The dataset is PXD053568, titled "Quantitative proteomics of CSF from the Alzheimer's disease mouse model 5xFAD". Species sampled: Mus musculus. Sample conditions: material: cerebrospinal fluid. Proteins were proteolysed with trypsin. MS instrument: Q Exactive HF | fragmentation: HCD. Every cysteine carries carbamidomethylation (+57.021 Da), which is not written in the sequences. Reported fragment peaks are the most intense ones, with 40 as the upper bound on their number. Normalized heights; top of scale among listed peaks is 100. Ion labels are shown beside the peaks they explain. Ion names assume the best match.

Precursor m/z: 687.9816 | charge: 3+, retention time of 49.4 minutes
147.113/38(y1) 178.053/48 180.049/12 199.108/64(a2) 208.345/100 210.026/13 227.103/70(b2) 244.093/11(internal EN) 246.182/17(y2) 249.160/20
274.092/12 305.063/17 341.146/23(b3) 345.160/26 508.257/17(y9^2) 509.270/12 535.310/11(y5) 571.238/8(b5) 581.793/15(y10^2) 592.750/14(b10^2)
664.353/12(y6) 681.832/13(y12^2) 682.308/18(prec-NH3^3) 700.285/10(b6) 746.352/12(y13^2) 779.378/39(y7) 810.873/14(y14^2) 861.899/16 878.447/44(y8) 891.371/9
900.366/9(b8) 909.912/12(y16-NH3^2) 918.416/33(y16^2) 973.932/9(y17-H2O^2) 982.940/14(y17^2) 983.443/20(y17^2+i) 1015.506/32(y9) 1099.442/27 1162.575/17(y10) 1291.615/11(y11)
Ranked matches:
1) PENTEEAEFHVDESTTVK	0.99
Mods: none | Calculated monoisotopic mass: 2060.9175 Da | Mass error: +2.7 ppm | Share of listed intensity explained: 66% | Bonds covered: 15 of 17 | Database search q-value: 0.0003 | Neutral mass: 2060.923 Da | Termini: one end was not made by the enzyme | Residues the ladder does not order: S14-T16